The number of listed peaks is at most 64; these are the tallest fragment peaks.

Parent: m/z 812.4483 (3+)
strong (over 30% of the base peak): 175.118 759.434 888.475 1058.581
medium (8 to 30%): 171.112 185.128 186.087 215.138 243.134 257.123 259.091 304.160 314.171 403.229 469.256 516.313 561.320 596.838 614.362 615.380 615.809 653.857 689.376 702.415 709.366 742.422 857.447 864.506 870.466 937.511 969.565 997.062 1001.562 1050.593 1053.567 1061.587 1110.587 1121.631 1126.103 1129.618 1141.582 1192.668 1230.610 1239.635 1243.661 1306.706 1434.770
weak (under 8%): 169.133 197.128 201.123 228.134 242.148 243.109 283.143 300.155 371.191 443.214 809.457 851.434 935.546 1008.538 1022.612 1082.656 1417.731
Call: ALEEPLRQIAANAGLEGSVIVER
Chance of being right: 0.99
Other candidates: none
Modifications: none | Chemical formula: C105H179N31O35 | Theoretical neutral mass: 2434.3180 Da | Share of listed intensity explained: 77% | Cleavages seen: 19 of 22 | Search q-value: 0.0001 | Residues whose order the peaks leave open: A1-L2, P5-R7
What each peak is: 175.118 (y1+); 304.160 (y2+); 403.229 (y3+); 516.313 (y4+); 615.380 (y5+); 702.415 (y6+); 759.434 (y7+); 888.475 (y8+); 1001.562 (y9+); 1058.581 (y10+); 1129.618 (y11+); 1243.661 (y12+); 997.062 (y19++); 1061.587 (y20++); 1126.103 (y21++); 185.128 (b2+); 314.171 (b3+); 443.214 (b4+); 809.457 (b7+); 937.511 (b8+); 469.256 (b8++); 1050.593 (b9+); 1121.631 (b10+); 561.320 (b10++); 1192.668 (b11+); 596.838 (b11++); 1306.706 (b12+); 653.857 (b12++); 689.376 (b13++); 1434.770 (b14+); 870.466 (y8-H2O+); 1417.731 (b14-NH3+); 1008.538 (b20-NH3++); 171.112 (internal GL); 186.087 (internal AN); 215.138 (internal LE-CO); 242.148 (internal QI); 243.109 (internal NAG); 243.134 (internal LE); 257.123 (internal AAN); 259.091 (internal EE); 300.155 (internal GLE); 371.191 (internal AGLE)

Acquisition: Origin (species): Moorella thermoacetica ATCC 39073. Sample details: strain: ATCC 39073; material: spores; treatment: sporulation at 55 °C; medium: meat liver agar; extract: total spore protein extract. The proteins were cleaved with trypsin. Instrument: Exactive Plus, HCD.